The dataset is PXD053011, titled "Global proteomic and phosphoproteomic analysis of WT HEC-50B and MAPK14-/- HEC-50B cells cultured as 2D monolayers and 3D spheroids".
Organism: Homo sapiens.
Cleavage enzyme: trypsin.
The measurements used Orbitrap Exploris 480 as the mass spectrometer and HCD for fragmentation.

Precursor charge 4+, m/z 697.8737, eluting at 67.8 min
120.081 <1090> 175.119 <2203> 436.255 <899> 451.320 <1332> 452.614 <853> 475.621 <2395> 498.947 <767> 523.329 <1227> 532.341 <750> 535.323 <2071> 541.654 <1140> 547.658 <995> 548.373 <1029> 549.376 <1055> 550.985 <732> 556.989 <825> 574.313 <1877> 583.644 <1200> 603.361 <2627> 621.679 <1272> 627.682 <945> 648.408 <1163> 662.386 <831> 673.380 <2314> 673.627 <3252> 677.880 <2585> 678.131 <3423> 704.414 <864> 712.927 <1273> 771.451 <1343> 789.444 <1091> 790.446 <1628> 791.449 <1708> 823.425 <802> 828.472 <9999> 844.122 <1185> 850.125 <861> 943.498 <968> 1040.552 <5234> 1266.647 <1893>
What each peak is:
y1: 175.12
y5: 603.36
y7: 771.45
y8: 828.47
y9: 943.50
y10: 1040.55
y12: 1266.65
b1: 436.26
b2: 535.32
b3: 648.41
b6^2: 523.33
b9^3: 452.61
b12^3: 583.64
y16-H3PO4^2: 823.43
b10-H3PO4^2: 712.93
precursor-H3PO4^4: 673.38
Imm-F: 120.08
precursor-H3PO4^4+i: 673.63
Ranked matches: {"(tmtpro)-MVIQLRPGRS(ph)PEPDGPAPAFLR": "99%"}
Modified residues: a TMTpro tag on the N-terminus and phosphorylation on S10; Chemical formula: C115[13C]7H200N33[15N]2O35PS; Monoisotopic mass: 2787.4580 Da; Matched intensity: 58%; Bond coverage: 12 of 21; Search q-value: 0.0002; Protein match: Centrosomal protein of 170 kDa protein B (CEP170B, Q9Y4F5); Organism: Homo sapiens; Order not shown by the fragments: Q4-R6, P7-R9, P11-E12, P16-A17, P18-L21